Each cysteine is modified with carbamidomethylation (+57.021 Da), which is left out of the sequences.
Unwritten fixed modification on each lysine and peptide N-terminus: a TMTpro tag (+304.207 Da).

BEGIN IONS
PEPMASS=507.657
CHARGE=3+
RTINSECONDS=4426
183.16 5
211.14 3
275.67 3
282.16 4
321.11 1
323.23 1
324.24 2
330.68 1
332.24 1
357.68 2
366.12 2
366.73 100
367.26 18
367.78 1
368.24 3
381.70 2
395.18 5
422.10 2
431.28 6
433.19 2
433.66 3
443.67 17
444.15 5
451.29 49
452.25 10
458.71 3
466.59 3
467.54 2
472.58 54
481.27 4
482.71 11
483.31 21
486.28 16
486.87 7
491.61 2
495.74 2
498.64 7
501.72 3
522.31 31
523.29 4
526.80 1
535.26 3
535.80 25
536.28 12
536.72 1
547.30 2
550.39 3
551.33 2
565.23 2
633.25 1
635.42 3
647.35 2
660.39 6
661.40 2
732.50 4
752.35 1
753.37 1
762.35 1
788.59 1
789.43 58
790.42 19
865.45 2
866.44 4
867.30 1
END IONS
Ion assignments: 366.73: y4 2+ | 395.18: b4 2+ | 431.28: y5 2+ | 443.67: b5 2+ | 451.29: y1 | 452.25: y1 M+1 | 522.31: y2 | 523.29: y2 M+1 | 536.28: b7 2+ | 547.30: b2 | 635.42: y3 | 660.39: b3 | 661.40: b3 M+1 | 732.50: y4 | 789.43: b4 | 790.42: b4 M+1
Hits:
1) EILEPIAK | confident, 99%
Modifications: only the fixed ones
Formula: C58[13C]14H123N11[15N]4O19
Theoretical neutral mass: 1519.9471 Da
Bond coverage: 6 of 7
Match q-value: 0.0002
Organism: Streptomyces formicae

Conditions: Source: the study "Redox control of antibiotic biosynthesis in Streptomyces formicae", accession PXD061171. Sample species: Streptomyces formicae. Experimental condition: material: whole-cell biomass; medium: SFM agar; time: 5 days growth. Proteins were digested with trypsin. Mass spectrometer Orbitrap Eclipse, fragmentation CID. Fragments were measured at unit resolution, so match them within 0.5 m/z.